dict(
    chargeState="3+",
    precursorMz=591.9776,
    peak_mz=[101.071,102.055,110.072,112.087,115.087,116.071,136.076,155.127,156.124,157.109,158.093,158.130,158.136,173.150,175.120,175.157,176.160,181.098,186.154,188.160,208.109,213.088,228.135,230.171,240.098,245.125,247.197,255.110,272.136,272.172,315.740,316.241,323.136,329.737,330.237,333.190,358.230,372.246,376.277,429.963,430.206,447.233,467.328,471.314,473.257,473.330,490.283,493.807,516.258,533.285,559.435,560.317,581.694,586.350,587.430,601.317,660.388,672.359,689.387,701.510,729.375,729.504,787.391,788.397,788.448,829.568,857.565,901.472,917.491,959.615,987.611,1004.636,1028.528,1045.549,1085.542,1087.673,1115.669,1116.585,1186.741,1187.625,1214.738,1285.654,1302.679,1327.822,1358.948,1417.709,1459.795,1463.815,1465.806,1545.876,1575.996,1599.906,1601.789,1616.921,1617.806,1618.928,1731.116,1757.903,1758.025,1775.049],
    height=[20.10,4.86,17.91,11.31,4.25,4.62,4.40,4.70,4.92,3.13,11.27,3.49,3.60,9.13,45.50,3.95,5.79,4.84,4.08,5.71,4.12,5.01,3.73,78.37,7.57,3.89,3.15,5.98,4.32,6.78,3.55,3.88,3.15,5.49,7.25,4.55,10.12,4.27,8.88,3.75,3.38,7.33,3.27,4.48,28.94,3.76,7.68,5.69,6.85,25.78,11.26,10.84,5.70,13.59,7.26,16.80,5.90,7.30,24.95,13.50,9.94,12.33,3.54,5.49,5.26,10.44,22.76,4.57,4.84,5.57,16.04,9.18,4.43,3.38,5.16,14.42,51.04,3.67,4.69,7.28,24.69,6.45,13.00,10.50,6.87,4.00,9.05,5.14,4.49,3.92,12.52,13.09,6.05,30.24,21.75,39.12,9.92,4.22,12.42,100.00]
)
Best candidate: [TMT6plex]-QDQQQLDRPFNR
How sure: 99%
Error: -0.6 ppm; Matched intensity: 30%; Bonds covered: 8 of 11; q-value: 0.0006; Source protein: PHD finger protein 3 (PHF3, Q92576); Organism: Homo sapiens; Measured neutral mass: 1772.911 Da; Residues whose order the peaks leave open: L6-D7, P9-N11
Peak assignments: 101.071 imm(Q), 112.087 imm(R-NH3), 157.109 y1-H2O, 158.093 y1-NH3, 175.120 y1, 230.171 intact tag, 272.136 y2-NH3, 330.237 a1, 358.230 b1, 473.257 b2, 516.258 y4-NH3, 533.285 y4, 601.317 b3, 672.359 y5-NH3, 689.387 y5, 729.375 b4, 787.391 y6-NH3, 917.491 y7, 1028.528 y8-NH3, 1045.549 y8, 1085.542 b7

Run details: The biological material was derived from Homo sapiens. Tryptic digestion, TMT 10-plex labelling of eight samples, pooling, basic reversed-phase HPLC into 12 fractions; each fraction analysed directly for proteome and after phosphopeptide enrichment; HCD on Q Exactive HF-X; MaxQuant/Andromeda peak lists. Conditions of this sample: strain: iPSC line with NKX2-1 GFP and SFTPC tdTomato reporters; material: iPSC-derived alveolar epithelial type 2 cells; genotype: doxycycline-inducible KRAS G12D in AAVS1; extract: whole proteome; tmt mix: doxycycline vs vehicle. The protease used was trypsin. MS/MS acquired on Q Exactive HF-X. The software merged each recognised isotope cluster into one peak at charge 1.